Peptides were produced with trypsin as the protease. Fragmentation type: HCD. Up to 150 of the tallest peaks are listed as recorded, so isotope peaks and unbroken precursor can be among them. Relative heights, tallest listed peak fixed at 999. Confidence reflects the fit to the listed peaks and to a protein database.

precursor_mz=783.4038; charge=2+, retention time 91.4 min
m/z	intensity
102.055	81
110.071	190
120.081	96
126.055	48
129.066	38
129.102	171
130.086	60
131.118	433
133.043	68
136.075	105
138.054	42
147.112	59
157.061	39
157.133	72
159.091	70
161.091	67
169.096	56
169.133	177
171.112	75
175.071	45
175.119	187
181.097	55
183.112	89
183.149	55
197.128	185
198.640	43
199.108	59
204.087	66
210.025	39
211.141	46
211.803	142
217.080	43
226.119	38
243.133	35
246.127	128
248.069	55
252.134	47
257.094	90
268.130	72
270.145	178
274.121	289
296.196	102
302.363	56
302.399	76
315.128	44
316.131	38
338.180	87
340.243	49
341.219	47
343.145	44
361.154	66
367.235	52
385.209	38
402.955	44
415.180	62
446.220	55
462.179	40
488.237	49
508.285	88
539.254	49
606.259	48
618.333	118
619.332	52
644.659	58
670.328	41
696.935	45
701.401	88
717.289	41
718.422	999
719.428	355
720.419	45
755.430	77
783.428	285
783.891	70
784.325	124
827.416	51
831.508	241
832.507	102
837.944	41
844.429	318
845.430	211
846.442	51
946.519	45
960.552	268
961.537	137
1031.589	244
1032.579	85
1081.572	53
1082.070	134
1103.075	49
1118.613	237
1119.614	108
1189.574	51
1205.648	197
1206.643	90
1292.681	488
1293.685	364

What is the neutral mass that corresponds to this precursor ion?
That works out to 1564.793 Da: (m/z − 1.00728) × 2.

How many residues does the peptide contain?
Length: 14 residues.

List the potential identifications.
1. LC[Carbamidomethyl]SSSAEIPIGIYR (99%)

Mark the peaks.
175.119 [y1] | 338.180 [y2] | 508.285 [y4] | 718.422 [y6] | 831.508 [y7] | 960.552 [y8] | 1031.589 [y9] | 1118.613 [y10] | 1205.648 [y11] | 1292.681 [y12] | 274.121 [b2] | 361.154 [b3] | 606.259 [b6] | 701.401 [y6-17] | 343.145 [b3-18] | 717.289 [b7-18] | 246.127 [a2] | 157.061 [int. SS-18] | 171.112 [int. IG] | 175.071 [int. SS] | 183.149 [int. IP-28] | 211.141 [int. IP] | 243.133 [int. EI] | 248.069 [int. C[Carbamidomethyl]S] | 102.055 [E immonium] | 133.043 [C(cam) immonium] | 136.075 [Y immonium] | 719.428 [y6+i] | 720.419 [y6+2i] | 832.507 [y7+i] | 1032.579 [y9+i] | 1119.614 [y10+i] | 1206.643 [y11+i] | 1293.685 [y12+i]

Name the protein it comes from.
Potassium channel subfamily T member 1 (Kcnt1, Q6ZPR4, Mus musculus), residues 996 to 1009 (not unique: other genes encoding it, 1).

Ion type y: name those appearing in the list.
y1, y2, y4, y6, y7, y8, y9, y10, y11 and y12.